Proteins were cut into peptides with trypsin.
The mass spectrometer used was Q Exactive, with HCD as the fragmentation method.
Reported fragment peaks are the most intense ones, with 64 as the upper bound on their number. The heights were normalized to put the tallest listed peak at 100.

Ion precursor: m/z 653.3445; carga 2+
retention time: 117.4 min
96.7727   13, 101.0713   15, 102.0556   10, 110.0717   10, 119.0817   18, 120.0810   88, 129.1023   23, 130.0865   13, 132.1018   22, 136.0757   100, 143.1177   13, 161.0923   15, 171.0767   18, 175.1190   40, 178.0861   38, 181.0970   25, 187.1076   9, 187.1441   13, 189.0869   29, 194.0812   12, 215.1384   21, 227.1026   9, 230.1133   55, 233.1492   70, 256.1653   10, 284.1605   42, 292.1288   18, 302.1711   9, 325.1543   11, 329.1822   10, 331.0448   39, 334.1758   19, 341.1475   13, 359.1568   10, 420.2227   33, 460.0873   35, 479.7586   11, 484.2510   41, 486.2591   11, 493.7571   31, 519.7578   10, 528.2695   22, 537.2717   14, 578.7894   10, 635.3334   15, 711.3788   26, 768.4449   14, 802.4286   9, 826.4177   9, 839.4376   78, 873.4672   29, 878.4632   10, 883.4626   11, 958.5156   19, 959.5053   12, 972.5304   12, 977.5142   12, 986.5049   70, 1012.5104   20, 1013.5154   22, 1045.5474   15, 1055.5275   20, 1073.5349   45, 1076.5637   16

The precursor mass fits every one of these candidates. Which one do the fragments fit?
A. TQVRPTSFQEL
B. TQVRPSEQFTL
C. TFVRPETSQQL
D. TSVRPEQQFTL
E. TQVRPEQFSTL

E. Matches (b and y ions) = 6 for A, 8 for B, 3 for C, 5 for D and 12 for E.

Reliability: high
Fragment matches:
y1: 132.1018
y2: 233.1492
y9: 1076.5637
b2: 230.1133
b3: 329.1822
b6: 711.3788
b7: 839.4376
b7^2: 420.2227
b8: 986.5049
b8^2: 493.7571
b9: 1073.5349
b9^2: 537.2717
y2-18: 215.1384
y3-18: 302.1711
b9-18: 1055.5275
b9-18^2: 528.2695
b10-18^2: 578.7894
a8: 958.5156
a9: 1045.5474
internal ST-28: 161.0923
internal ST-18: 171.0767
internal ST: 189.0869
internal PE: 227.1026
imm Q: 101.0713
imm E: 102.0556
imm F: 120.0810
a8 isotope: 959.5053